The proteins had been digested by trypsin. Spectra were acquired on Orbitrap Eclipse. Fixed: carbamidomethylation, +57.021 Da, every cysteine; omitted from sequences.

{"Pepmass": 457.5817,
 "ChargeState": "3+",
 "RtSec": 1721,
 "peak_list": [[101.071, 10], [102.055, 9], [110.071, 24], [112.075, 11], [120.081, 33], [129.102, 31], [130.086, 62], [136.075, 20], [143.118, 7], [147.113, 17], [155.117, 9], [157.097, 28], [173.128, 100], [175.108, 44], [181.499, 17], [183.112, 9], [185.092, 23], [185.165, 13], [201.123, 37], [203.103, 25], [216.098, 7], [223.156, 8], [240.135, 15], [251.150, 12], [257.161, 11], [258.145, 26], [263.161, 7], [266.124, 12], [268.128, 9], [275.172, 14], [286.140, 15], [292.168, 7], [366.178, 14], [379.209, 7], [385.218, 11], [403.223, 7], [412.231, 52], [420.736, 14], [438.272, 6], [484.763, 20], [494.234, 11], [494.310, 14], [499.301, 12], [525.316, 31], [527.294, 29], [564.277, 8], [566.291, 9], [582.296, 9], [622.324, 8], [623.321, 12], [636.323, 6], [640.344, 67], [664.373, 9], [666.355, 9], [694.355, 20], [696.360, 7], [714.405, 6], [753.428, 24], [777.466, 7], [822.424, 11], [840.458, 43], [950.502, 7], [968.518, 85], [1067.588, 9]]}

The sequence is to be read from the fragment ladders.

Charge 3+ and m/z 457.5817 put the neutral mass of the precursor at 1369.723 Da.

Beginning at water plus a proton (19.018), read the y ions from the C-terminus:
y1 147.113: +128.095 = K
y2 275.172: +128.059 = Q
y3 412.231: +137.059 = H
y4 525.316: +113.085 = L/I
y5 640.344: +115.028 = D
y6 753.428: +113.084 = L/I
y7 840.458: +87.030 = S
y 968.518: +128.060 = tentatively Q, or A + G, order unknown
y 1067.588: +99.070 = V
Step from the final y ion to the whole peptide (MH+): 303.14 = tentatively M(+15.99) + R, order unknown

b ladder, read from the N-terminal end, beginning with a proton (1.007):
b2 203.103: +202.096 = tentatively A + M, or T + T, order unknown
b4 403.223: +200.120 = tentatively L/I + S, or T + V, order unknown

Between the cleavages of b 203.103 and y 1067.588, by the precursor mass: 101.05 = T

That gives [gap 202.096]TV[gap 128.060]SLDLHQK; these steps do not settle the rest. Mass does not tell L from I, so L stands for either.

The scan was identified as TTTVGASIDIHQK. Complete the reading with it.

202.096: TT, 202.095 by calculation
128.060: GA, 128.059 by calculation
Calculated mass 1369.720 Da; observed 1369.723 Da.

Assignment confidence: 99%
Peak labels:
* 101.07 = immonium Q
* 110.07 = immonium H
* 129.10 = y1-H2O
* 130.09 = y1-NH3
* 147.11 = y1
* 157.10 = int(VG)
* 173.13 = int(TV-CO)
* 175.11 = a2
* 183.11 = int(TV-H2O)
* 185.09 = b2-H2O
* 201.12 = int(TV)
* 203.10 = b2
* 216.10 = int(GAS)
* 223.16 = int(IH-CO)
* 251.15 = int(IH)
* 257.16 = y2-H2O
* 258.15 = y2-NH3
* 263.16 = y4^2
* 266.12 = int(HQ)
* 275.17 = y2
* 286.14 = b3-H2O
* 366.18 = int(DIH)
* 379.21 = int(IHQ)
* 403.22 = b4
* 412.23 = y3
* 420.74 = y7^2
* 484.76 = y9^2
* 494.23 = int(DIHQ)
* 525.32 = y4
* 623.32 = y5-NH3
* 640.34 = y5
* 753.43 = y6
* 840.46 = y7
* 950.50 = y9-H2O
* 968.52 = y9
* 1067.59 = y10